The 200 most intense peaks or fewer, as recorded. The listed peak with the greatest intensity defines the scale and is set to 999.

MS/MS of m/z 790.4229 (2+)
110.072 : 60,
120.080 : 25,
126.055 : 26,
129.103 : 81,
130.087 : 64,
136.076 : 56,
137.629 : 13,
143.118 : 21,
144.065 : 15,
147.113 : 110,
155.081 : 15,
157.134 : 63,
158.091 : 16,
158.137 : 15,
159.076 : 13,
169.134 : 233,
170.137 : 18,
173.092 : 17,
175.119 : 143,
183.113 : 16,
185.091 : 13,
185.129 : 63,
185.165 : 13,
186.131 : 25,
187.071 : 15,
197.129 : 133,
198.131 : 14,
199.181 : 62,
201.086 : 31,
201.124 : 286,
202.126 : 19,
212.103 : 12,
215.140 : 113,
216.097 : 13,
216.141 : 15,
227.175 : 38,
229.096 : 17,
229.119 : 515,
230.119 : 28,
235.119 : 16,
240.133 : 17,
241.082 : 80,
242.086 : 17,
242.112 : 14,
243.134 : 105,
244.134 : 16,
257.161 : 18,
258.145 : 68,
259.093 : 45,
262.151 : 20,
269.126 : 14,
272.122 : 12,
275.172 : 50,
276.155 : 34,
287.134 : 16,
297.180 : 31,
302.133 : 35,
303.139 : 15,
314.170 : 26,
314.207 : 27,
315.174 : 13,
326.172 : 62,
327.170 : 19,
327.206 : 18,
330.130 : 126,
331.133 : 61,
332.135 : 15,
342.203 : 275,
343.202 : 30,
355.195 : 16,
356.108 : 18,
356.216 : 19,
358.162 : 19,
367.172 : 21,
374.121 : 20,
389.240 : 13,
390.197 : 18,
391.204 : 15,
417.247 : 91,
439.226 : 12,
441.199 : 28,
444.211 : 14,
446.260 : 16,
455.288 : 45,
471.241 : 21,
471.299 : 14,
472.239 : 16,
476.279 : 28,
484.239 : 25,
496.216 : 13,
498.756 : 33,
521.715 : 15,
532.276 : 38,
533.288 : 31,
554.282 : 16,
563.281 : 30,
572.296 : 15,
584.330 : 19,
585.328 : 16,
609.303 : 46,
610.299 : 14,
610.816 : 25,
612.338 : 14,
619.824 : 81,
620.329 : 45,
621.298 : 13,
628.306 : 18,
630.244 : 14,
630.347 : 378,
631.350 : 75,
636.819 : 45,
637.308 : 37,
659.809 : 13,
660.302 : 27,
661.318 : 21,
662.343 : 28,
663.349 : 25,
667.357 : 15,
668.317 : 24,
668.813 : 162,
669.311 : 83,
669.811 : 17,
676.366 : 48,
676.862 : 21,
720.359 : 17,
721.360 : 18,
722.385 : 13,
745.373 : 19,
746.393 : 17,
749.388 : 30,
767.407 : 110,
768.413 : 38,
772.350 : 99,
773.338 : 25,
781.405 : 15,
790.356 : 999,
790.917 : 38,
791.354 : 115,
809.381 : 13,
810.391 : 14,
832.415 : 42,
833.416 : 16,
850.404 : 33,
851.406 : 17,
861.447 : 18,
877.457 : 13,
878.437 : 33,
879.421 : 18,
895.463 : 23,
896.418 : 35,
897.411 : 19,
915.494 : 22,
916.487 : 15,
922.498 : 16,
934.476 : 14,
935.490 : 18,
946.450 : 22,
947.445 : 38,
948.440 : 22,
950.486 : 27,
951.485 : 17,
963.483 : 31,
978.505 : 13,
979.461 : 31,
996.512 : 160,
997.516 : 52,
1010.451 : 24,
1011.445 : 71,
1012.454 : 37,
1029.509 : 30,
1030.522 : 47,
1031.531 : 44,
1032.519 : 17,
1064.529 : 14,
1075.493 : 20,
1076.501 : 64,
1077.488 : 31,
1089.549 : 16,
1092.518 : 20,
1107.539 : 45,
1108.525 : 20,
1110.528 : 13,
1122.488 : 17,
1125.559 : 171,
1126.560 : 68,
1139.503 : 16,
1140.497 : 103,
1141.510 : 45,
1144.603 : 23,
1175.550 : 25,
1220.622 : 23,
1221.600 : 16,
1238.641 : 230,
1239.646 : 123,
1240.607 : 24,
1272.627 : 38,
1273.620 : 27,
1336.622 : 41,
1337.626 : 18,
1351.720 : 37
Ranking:
- DLILETQHPSGLEK (confident, 99%)
Formula: C69H114N18O24
Intensity explained: 44%
Cleavages seen: 12 of 13
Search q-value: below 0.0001
Stretches of unproven order: D1-L2
Ions assigned: 110.072: imm(H), 129.103: y1-H2O, 130.087: y1-NH3, 147.113: y1, 185.091: internal PS, 199.181: internal LI-CO, 201.124: a2, 202.126: a2 M+1, 215.140: internal LE-CO, 216.141: internal LE-CO M+1, 227.175: internal LI, 229.119: b2, 235.119: internal HP, 242.112: internal PSG, 243.134: internal LE, 258.145: y2-H2O, 276.155: y2, 314.207: a3, 342.203: b3, 355.195: internal PSGL, 356.216: internal ILE, 367.172: internal TQH, 389.240: y3, 439.226: y8-H2O++, 446.260: y4, 455.288: b4, 472.239: internal LETQ, 484.239: internal PSGLE, 496.216: internal ETQH, 498.756: y9++, 533.288: y5, 563.281: y10++, 584.330: b5, 610.816: y11-H2O++, 612.338: y6-H2O, 619.824: y11++, 620.329: y11++ M+1, 630.347: y6, 631.350: y6 M+1, 676.366: y12++, 676.862: y12++ M+1, 749.388: y7-H2O, 767.407: y7, 768.413: y7 M+1, 877.457: y8-H2O, 878.437: y8-NH3, 895.463: y8, 922.498: a8, 950.486: b8, 951.485: b8 M+1, 978.505: y9-H2O, 996.512: y9, 997.516: y9 M+1, 1030.522: b9-NH3, 1031.531: b9-NH3 M+1, 1107.539: y10-H2O, 1108.525: y10-NH3, 1125.559: y10, 1126.560: y10 M+1, 1220.622: y11-H2O, 1238.641: y11, 1239.646: y11 M+1, 1351.720: y12

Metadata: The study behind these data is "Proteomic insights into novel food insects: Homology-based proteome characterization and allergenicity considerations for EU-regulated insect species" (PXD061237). The sample: material: dried whole insect powder. The digestion used trypsin. Measured on Q Exactive HF.